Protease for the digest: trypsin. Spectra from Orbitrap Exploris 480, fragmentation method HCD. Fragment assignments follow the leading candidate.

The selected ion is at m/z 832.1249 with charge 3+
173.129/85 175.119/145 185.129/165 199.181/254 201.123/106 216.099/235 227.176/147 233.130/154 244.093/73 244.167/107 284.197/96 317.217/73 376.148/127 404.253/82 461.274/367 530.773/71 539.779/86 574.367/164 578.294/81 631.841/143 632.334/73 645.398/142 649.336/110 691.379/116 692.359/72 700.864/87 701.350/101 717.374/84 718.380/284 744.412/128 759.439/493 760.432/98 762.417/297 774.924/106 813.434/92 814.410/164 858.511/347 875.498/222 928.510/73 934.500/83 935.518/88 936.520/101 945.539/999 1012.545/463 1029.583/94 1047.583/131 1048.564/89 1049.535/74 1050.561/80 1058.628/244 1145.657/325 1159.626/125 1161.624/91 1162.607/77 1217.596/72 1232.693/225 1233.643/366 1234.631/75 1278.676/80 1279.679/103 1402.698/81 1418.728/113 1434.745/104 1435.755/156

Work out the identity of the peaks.
317.217,y3
404.253,y4
461.274,y5
574.367,y6
645.398,y7
759.439,y8
858.511,y9
945.539,y10
1058.628,y11
1145.657,y12
1232.693,y13
774.924,y16^2
185.129,b2
649.336,b6
762.417,b7
875.498,b8
1047.583,b10
1161.624,b11
631.841,b12^2
744.412,b7-H2O
1029.583,b10-H2O
1418.728,b14-H2O
173.129,int SI-CO
199.181,int IL-CO
201.123,int SI
216.099,int TN
227.176,int IL
578.294,int PEHTI
691.379,int PEHTIL

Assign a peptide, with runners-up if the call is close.
LAPEHTILATNTSSISVNAIGSGIK
Reliability: 99%

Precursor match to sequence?
We calculate m/z 832.1219, so the error is +3.6 ppm.